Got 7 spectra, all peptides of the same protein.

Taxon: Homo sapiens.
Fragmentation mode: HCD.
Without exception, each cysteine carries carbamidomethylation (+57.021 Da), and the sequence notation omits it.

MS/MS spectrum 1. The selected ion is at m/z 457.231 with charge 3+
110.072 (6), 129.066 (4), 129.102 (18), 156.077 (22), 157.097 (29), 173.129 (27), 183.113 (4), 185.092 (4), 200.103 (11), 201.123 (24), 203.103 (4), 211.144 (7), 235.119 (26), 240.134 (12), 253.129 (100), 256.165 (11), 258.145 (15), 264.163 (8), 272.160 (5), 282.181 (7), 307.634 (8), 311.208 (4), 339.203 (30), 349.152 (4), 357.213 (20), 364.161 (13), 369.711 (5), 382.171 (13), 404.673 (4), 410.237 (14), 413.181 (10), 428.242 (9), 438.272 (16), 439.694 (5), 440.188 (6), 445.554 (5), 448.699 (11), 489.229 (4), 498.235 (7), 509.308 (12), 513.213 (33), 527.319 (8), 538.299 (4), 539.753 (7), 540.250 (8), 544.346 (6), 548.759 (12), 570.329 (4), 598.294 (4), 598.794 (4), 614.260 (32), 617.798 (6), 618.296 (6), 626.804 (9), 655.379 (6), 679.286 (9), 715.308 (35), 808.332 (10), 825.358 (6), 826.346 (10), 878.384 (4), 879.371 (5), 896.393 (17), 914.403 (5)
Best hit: VGVTVAQTTMEPH
How sure: 0.99
Alternatives: n/a
Explained peaks: 253.129 y2, 715.308 y6, 513.213 y4, 614.260 y5, 339.203 b4-H2O, 157.097 b2, 173.129 internal-VT-CO, 235.119 y2-H2O, 201.123 internal-VT, 156.077 y1, 357.213 b4, 129.102 a2, 896.393 y8-H2O, 438.272 b5-H2O, 258.145 internal-GVT, 382.171 y3, 364.161 y3-H2O, 240.134 internal-GVT-H2O, 509.308 b6-H2O, 548.759 y10-H2O++, 200.103 internal-AQ, 448.699 y8-H2O++, 256.165 b3, 826.346 y7-NH3, 413.181 y7-H2O++, 626.804 y12-H2O++, 527.319 b6, 307.634 y5++, 498.235 y9-H2O++, 825.358 y7-H2O, 110.072 imm. H, 655.379 b7, 272.160 internal-TVA, 914.403 y8, 203.103 internal-TT, 349.152 y6-H2O++, 183.113 internal-VT-H2O, 185.092 internal-TT-H2O, 598.794 y11-H2O++ M+1, 598.294 y11-H2O++

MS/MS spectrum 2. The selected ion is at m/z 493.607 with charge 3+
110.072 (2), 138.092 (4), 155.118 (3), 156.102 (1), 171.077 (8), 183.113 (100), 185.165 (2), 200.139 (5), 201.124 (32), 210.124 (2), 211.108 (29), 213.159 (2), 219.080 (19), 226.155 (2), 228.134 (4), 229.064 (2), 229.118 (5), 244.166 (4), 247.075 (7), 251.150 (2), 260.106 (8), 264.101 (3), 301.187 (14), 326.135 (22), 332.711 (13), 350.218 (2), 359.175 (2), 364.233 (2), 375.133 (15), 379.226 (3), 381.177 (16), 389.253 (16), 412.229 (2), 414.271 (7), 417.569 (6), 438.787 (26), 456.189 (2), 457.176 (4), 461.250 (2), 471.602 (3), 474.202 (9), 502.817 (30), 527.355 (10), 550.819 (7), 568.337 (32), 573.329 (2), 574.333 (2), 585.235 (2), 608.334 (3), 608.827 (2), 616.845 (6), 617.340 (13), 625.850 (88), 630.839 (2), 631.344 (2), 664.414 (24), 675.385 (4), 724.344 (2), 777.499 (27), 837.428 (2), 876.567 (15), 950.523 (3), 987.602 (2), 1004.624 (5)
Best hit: EVDMQVLHLLGPK
How sure: 0.99
Alternatives: n/a
Explained peaks: 625.850 y11++, 201.124 a2, 568.337 y10++, 502.817 y9++, 211.108 b2-H2O, 777.499 y7, 438.787 y8++, 664.414 y6, 326.135 b3-H2O, 219.080 internal-DM-CO, 389.253 y7++, 876.567 y8, 375.133 internal-DMQ, 301.187 y3, 617.340 y11-NH3++, 332.711 y6++, 527.355 y5, 474.202 internal-VDMQ, 260.106 internal-MQ, 414.271 y4, 247.075 internal-DM, 616.845 y11-H2O++, 417.569 y11+++, 229.118 b2, 1004.624 y9, 200.139 internal-QV-CO, 457.176 b4-H2O, 228.134 internal-QV, 244.166 y2, 675.385 y12++, 379.226 y10+++, 987.602 y9-NH3, 359.175 internal-MQV, 364.233 internal-LHL, 185.165 internal-VL-CO, 251.150 internal-LH, 585.235 b5-H2O, 110.072 imm. H, 213.159 internal-VL, 226.155 y2-H2O, 350.218 internal-VLH

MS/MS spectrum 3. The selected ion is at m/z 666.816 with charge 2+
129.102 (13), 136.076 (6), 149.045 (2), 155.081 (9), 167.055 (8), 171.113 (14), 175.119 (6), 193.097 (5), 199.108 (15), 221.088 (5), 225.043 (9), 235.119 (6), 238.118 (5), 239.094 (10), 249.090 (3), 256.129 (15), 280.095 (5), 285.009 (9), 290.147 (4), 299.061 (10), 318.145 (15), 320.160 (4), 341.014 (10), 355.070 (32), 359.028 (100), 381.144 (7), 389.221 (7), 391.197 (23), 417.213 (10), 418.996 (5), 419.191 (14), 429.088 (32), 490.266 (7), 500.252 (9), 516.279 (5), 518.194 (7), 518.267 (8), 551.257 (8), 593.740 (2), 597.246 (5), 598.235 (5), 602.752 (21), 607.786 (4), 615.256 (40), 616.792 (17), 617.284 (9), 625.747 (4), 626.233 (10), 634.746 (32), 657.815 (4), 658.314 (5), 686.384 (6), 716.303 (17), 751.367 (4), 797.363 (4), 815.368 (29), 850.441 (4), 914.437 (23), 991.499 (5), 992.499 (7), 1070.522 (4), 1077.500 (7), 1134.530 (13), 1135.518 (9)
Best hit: TPGYVVTPHTM(ox)N
How sure: 0.99
Alternatives: n/a
Explained peaks: 615.256 y5, 815.368 y7, 391.197 a4, 914.437 y8, 716.303 y6, 318.145 internal-PGY, 199.108 b2, 256.129 b3, 419.191 b4, 171.113 a2, 1134.530 y10, 417.213 internal-PGYV, 500.252 b5-H2O, 551.257 y5-CH4SO, 518.267 b5, 1077.500 y9, 490.266 a5, 381.144 y3, 136.076 imm. Y, 238.118 b3-H2O, 280.095 y2, 598.235 y5-NH3, 597.246 y5-H2O, 516.279 internal-PGYVV, 658.314 precursor-H2O++ M+1, 850.441 y8-CH4SO, 1070.522 y10-CH4SO, 797.363 y7-H2O, 320.160 internal-GYV, 657.815 precursor-H2O++, 607.786 y11-NH3++

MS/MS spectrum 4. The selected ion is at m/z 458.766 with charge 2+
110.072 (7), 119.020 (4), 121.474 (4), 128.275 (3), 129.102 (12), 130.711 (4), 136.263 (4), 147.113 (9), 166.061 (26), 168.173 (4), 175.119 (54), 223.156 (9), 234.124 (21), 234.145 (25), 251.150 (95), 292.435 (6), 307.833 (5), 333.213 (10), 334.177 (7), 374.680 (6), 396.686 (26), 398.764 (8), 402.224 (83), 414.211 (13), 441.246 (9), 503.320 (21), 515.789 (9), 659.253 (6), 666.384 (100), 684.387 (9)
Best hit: LHYAVVSK
How sure: 0.99
Alternatives: n/a
Explained peaks: 666.384 y6, 251.150 b2, 402.224 y7++, 234.145 y2, 503.320 y5, 234.124 b4-H2O++, 414.211 b3, 129.102 y1-H2O, 333.213 y3, 223.156 a2, 147.113 y1, 110.072 imm. H, 334.177 internal-YAV

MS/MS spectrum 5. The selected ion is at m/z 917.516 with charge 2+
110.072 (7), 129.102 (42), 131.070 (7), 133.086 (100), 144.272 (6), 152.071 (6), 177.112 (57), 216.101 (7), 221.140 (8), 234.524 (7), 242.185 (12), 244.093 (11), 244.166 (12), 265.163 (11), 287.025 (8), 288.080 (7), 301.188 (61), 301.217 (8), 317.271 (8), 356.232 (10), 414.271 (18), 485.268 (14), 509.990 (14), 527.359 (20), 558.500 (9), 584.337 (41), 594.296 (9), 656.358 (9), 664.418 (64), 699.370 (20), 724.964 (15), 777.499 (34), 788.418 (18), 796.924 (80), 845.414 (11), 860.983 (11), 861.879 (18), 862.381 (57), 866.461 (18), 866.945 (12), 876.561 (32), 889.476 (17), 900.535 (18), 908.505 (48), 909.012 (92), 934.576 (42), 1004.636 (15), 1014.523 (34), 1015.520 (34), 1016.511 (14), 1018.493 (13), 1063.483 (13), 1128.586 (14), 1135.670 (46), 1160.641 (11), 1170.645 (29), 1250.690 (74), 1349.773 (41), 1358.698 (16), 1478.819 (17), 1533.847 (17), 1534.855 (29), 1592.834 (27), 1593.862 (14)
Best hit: IKNEVDMQVLHLLGPK
How sure: 0.99
Alternatives: n/a
Explained peaks: 909.012 precursor-NH3++, 796.924 y14++, 1250.690 y11, 664.418 y6, 301.188 y3, 908.505 precursor-H2O++, 1135.670 y10, 129.102 y1-H2O, 1349.773 y12, 584.337 b5, 777.499 y7, 876.561 y8, 1534.855 b13 M+1, 1592.834 y14, 699.370 b6, 527.359 y5, 414.271 y4, 788.418 y14-NH3++, 1478.819 y13, 1533.847 b13, 1004.636 y9, 485.268 b4, 242.185 b2, 244.166 y2, 244.093 internal-NE, 860.983 y15++, 356.232 b3, 110.072 imm. H

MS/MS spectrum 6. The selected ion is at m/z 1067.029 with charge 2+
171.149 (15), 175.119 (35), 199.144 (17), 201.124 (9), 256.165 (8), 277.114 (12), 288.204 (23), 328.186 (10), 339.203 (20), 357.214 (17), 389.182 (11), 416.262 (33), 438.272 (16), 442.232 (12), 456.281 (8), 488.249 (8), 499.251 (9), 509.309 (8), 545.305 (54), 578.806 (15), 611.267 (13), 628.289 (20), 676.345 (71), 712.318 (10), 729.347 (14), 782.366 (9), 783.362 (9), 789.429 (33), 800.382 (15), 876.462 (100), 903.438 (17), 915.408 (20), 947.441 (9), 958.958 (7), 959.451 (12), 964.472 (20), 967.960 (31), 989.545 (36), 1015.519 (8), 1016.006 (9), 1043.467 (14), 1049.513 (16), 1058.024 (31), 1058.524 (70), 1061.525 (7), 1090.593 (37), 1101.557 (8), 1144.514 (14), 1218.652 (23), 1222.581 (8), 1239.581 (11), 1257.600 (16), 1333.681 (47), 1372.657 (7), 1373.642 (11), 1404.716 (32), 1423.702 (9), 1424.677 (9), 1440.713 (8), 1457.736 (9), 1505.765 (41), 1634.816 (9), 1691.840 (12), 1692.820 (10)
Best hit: VVENGETADQTLSLMEQLR
How sure: 0.99
Alternatives: n/a
Explained peaks: 876.462 y7, 676.345 y5, 1058.524 precursor-NH3++, 545.305 y4, 1333.681 y11, 1505.765 y13, 1090.593 y9, 989.545 y8, 175.119 y1, 416.262 y3, 789.429 y6, 1404.716 y12, 1058.024 precursor-H2O++, 967.960 y17++, 288.204 y2, 1218.652 y10, 628.289 b6, 915.408 b9, 903.438 y16++, 199.144 b2, 1257.600 b12, 171.149 a2, 800.382 b8, 729.347 b7, 1144.514 b11, 1043.467 b10, 611.267 b6-NH3, 442.232 b4, 1691.840 y15, 959.451 y17-NH3++, 1239.581 b12-H2O, 712.318 b7-NH3, 328.186 b3, 499.251 b5, 201.124 internal-LS, 782.366 b8-H2O, 1634.816 y14, 958.958 y17-H2O++

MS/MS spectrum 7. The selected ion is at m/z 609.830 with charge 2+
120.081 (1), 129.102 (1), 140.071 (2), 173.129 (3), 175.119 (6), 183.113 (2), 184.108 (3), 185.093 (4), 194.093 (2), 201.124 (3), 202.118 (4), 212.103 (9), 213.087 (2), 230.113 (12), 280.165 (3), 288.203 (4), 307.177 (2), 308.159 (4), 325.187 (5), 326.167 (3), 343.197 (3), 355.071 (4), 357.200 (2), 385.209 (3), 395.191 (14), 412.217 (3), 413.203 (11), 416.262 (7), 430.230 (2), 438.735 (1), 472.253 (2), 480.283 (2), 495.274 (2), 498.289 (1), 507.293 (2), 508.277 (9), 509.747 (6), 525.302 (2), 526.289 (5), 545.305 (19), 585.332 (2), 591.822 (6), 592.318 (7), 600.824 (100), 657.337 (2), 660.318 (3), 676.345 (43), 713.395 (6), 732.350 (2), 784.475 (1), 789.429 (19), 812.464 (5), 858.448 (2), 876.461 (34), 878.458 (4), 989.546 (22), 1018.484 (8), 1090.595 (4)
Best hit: QTLSLMEQLR
How sure: 0.99
Alternatives: n/a
Explained peaks: 600.824 precursor-H2O++, 676.345 y5, 876.461 y7, 989.546 y8, 545.305 y4, 789.429 y6, 230.113 b2, 413.203 b4-NH3, 212.103 b2-H2O, 416.262 y3, 175.119 y1, 325.187 b3-H2O, 526.289 b5-NH3, 288.203 y2, 202.118 a2, 1090.595 y9, 173.129 internal-LS-CO, 343.197 b3, 326.167 b3-NH3, 201.124 internal-LS, 412.217 b4-H2O, 213.087 b2-NH3, 495.274 y8++, 430.230 b4, 525.302 b5-H2O, 858.448 y7-H2O, 183.113 internal-LS-H2O, 438.735 y7++

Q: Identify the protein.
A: Glutamine--tRNA ligase (QARS1, P47897).

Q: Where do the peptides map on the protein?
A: IKNEVDMQVLHLLGPK (165-180), EVDMQVLHLLGPK (168-180), VVENGETADQTLSLMEQLR (207-225), QTLSLMEQLR (216-225), TPGYVVTPHTMN (240-251), LHYAVVSK (489-496), VGVTVAQTTMEPH (539-551).

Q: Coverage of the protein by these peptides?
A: 68 of 775 residues, which is 9%.